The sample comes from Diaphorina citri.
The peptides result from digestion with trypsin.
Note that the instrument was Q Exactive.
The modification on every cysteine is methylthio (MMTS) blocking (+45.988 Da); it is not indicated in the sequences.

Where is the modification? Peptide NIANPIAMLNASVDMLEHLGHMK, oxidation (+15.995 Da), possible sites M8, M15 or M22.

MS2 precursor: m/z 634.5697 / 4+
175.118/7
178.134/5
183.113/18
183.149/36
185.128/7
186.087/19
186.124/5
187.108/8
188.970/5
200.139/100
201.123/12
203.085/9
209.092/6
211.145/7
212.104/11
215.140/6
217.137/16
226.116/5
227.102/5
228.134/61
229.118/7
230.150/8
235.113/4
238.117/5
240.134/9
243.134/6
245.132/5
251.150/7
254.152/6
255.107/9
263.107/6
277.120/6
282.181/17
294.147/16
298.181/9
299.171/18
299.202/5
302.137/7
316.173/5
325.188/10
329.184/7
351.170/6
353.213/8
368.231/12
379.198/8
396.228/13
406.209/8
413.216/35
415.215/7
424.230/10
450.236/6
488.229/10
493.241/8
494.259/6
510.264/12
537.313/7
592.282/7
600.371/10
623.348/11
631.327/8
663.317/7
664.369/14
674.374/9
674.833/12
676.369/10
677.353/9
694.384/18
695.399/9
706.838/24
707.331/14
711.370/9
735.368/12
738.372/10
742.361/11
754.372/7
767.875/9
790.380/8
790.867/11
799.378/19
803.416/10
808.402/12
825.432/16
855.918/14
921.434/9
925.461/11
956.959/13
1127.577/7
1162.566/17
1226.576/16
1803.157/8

M22 is the modified position, so the peptide reads NIANPIAMLNASVDMLEHLGHM[Oxidation]K. y(2) at 294.147, y(4) at 488.229 and y(6) at 738.372: consistent with M22, not with M15. The assignment to M22 agrees with y(2) at 294.147, y(12)^2 at 706.838 and y(14)^2 at 799.378, while the assignment to M8 does not.

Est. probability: 0.99
Identified fragments:
int PI-28: 183.149
int IA: 185.128
int AN: 186.087
int SV: 187.108
a(2): 200.139
int AM: 203.085
int PI: 211.145
int NP: 212.104
int LE-28: 215.140
int ML-28: 217.137
b(2): 228.134
y(2)-64: 230.150
int LE: 243.134
int ML: 245.132
int HL: 251.150
y(2)-17: 277.120
int PIA: 282.181
y(2): 294.147
b(3): 299.171
int SVD: 302.137
int NPI: 325.188
b(4): 413.216
y(4)-64: 424.230
y(4): 488.229
b(5)-17: 493.241
b(5): 510.264
y(5)-64: 537.313
b(6): 623.348
y(11)^2: 663.317
y(6)-64: 674.374
y(12)-64^2: 674.833
b(7)-18: 676.369
b(7)-17: 677.353
b(7): 694.384
y(12)^2: 706.838
y(6): 738.372
y(13)^2: 742.361
y(14)-18^2: 790.380
y(14)-17^2: 790.867
y(14)^2: 799.378
y(7)-64: 803.416
b(8)-17: 808.402
b(8): 825.432
y(15)^2: 855.918
y(16)^2: 921.434
y(17)^2: 956.959
y(10)-64: 1162.566
y(10): 1226.576